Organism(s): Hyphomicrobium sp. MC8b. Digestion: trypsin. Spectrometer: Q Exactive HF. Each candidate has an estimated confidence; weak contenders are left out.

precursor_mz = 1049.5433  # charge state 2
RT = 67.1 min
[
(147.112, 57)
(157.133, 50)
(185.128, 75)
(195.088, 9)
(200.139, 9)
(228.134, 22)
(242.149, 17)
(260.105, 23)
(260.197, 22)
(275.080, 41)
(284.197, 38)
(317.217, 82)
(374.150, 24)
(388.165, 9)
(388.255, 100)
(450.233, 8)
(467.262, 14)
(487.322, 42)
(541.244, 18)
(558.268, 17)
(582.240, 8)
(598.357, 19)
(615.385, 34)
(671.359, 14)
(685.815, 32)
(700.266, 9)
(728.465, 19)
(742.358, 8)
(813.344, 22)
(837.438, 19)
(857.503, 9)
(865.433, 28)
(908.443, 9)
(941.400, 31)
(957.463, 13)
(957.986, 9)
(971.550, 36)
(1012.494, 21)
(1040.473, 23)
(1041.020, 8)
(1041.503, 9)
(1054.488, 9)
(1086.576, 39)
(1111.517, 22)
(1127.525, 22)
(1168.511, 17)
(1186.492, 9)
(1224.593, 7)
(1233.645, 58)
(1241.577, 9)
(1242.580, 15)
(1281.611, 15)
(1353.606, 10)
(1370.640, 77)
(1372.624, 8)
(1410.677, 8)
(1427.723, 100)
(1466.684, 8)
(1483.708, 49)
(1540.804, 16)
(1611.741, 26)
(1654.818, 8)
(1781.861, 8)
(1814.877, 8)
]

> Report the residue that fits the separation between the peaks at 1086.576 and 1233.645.
Taking the difference yields 147.069, in agreement with phenylalanine (F), residue mass 147.068.

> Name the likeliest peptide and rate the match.
AIVC[Carbamidomethyl]NIGHFDNEIQVAGLK
Confidence: high, 99%

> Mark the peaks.
y1 (147.112), y2 (260.197), y3 (317.217), y4 (388.255), y5 (487.322), y6 (615.385), y7 (728.465), y8 (857.503), y9 (971.550), y10 (1086.576), y11 (1233.645), y13 (1427.723), y14 (1540.804), y16 (1814.877), b2 (185.128), b3 (284.197), b5 (558.268), b6 (671.359), b8 (865.433), b9 (1012.494), b10 (1127.525), b11 (1241.577), b12 2+ (685.815), b13 (1483.708), b13 2+ (742.358), b14 (1611.741), b16 (1781.861), y6-NH3 (598.357), b5-NH3 (541.244), b13-NH3 (1466.684), a2 (157.133), a8 (837.438), precursor-NH3 2+ (1041.020), internal GH (195.088), internal NI-CO (200.139), internal NI (228.134), internal IQ (242.149), internal VC[Carbamidomethyl] (260.105), internal C[Carbamidomethyl]N (275.080), internal VC[Carbamidomethyl]N (374.150), internal C[Carbamidomethyl]NI (388.165)

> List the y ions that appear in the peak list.
y1, y2, y3, y4, y5, y6, y7, y8, y9, y10, y11, y13, y14 and y16.

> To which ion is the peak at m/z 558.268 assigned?
The peak at m/z 558.268 is b5: the first 5 residues (AIVCN), charge 1+.